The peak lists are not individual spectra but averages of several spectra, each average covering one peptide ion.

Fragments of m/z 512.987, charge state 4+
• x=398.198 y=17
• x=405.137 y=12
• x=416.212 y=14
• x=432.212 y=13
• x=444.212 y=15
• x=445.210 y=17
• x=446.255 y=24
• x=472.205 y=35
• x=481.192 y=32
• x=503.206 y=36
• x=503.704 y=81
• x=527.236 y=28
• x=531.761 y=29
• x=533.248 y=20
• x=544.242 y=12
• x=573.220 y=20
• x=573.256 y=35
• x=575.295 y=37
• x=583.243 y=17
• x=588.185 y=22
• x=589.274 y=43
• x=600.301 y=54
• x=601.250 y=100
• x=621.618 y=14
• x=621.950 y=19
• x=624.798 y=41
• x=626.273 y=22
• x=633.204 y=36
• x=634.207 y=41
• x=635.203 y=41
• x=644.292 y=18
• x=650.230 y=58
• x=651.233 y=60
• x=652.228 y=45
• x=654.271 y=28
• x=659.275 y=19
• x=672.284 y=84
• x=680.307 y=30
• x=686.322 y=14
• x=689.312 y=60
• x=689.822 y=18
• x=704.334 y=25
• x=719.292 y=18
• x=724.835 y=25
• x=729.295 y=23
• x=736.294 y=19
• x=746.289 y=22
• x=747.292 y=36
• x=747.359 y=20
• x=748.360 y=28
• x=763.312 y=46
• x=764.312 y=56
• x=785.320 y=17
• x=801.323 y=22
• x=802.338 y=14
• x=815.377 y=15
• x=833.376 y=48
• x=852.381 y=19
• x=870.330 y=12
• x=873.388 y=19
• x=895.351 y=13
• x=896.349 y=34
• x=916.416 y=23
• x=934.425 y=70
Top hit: GEREEAEADKTEEEGEIK, very strong
Elemental formula: C82H133N23O38 | Intensity explained: 48%
Ions assigned:
m/z 446.255: y4
m/z 575.295: y5
m/z 704.334: y6
m/z 833.376: y7
m/z 934.425: y8
m/z 531.761: y9 2+
m/z 589.274: y10 2+
m/z 624.798: y11 2+
m/z 689.312: y12 2+
m/z 724.835: y13 2+
m/z 621.618: y16 3+
m/z 472.205: b4
m/z 601.250: b5
m/z 672.284: b6
m/z 801.323: b7
m/z 802.338: b14 2+
m/z 895.351: b16 2+
m/z 686.322: y6-H2O
m/z 815.377: y7-H2O
m/z 916.416: y8-H2O
m/z 680.307: y12-H2O 2+
m/z 583.243: b5-H2O
m/z 654.271: b6-H2O
m/z 729.295: b13-NH3 2+
m/z 444.212: a4
m/z 573.256: a5
m/z 644.292: a6
m/z 416.212: internal ADKT
m/z 621.950: y16 3+ M+1
m/z 689.822: y12 2+ M+1

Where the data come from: The biological material was derived from Zea mays. Precursors were fragmented using CID.